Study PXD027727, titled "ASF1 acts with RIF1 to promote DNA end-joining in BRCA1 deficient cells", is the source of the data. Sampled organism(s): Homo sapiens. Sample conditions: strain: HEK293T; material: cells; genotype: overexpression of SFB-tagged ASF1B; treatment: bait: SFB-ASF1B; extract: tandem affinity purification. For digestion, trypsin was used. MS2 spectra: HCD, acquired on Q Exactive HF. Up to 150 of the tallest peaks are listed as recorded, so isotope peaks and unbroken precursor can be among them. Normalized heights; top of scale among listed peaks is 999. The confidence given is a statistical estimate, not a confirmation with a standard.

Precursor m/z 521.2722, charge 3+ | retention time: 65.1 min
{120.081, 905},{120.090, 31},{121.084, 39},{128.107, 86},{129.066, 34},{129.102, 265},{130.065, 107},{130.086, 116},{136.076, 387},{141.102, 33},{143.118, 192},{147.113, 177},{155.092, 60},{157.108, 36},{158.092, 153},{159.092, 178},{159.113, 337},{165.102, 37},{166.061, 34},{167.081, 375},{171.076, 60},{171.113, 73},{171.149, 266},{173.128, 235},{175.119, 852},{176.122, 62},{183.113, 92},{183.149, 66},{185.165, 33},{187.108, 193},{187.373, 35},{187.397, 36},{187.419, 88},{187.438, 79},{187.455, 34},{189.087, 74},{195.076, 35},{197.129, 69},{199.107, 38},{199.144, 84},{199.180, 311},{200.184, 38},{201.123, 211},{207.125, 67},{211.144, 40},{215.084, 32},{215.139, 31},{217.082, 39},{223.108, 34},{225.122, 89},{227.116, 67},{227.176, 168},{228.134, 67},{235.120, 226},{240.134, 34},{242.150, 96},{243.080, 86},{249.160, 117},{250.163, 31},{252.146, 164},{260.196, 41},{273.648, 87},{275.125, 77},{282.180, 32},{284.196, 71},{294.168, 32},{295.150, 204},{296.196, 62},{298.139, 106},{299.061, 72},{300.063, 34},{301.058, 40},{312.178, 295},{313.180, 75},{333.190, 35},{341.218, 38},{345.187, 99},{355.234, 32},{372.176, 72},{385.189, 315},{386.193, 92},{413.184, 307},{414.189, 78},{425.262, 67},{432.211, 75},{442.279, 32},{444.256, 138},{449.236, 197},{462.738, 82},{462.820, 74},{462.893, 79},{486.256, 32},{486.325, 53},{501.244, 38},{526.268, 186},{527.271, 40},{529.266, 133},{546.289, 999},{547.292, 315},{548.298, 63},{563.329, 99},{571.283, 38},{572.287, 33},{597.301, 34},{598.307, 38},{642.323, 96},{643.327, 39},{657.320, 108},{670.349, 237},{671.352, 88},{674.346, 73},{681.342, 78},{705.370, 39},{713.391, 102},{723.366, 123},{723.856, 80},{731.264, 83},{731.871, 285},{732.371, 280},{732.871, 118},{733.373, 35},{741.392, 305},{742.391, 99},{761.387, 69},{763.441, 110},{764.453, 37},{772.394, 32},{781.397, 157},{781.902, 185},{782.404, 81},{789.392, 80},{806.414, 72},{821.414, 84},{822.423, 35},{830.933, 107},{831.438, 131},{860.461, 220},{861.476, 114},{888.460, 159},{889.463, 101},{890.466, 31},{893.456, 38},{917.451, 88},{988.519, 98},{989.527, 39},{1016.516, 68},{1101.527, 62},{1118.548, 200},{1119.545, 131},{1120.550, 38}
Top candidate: VTSRPEAFQPHHR - 0.99
Mods: none | Calculated mass: 1560.7910 Da | Precursor error: +2.4 ppm | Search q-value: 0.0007 | Taxon: Homo sapiens | Measured neutral mass: 1560.795 Da
Ion assignments: 120.081 -> immonium F; 121.084 -> immonium F+i; 157.108 -> y1-H2O; 158.092 -> y1-NH3; 171.076 -> internal TS-H2O; 173.128 -> a2; 175.119 -> y1; 176.122 -> y1+i; 183.113 -> b2-H2O; 189.087 -> internal TS; 201.123 -> b2; 207.125 -> internal PH-CO; 225.122 -> y3^2; 235.120 -> internal PH; 273.648 -> y4^2; 275.125 -> internal HH; 294.168 -> y2-H2O; 295.150 -> y2-NH3; 298.139 -> internal PEA; 312.178 -> y2; 313.180 -> y2+i; 345.187 -> internal TSR; 372.176 -> internal PHH; 432.211 -> y3-NH3; 444.256 -> b4; 449.236 -> y3; 529.266 -> y4-NH3; 546.289 -> y4; 547.292 -> y4+i; 548.298 -> y4+2i; 657.320 -> y5-NH3; 670.349 -> b6; 671.352 -> b6+i; 674.346 -> y5; 681.342 -> y11^2; 713.391 -> a7; 731.871 -> y12^2; 732.371 -> y12^2+i; 732.871 -> y12^2+2i; 733.373 -> y12^2+3i; 741.392 -> b7; 742.391 -> b7+i; 781.397 -> prec^2; 781.902 -> prec^2+i; 782.404 -> prec^2+2i; 821.414 -> y6; 822.423 -> y6+i; 860.461 -> a8; 888.460 -> b8; 889.463 -> b8+i; 890.466 -> b8+2i; 988.519 -> a9; 989.527 -> a9+i; 1016.516 -> b9; 1101.527 -> y9-NH3; 1118.548 -> y9; 1119.545 -> y9+i; 1120.550 -> y9+2i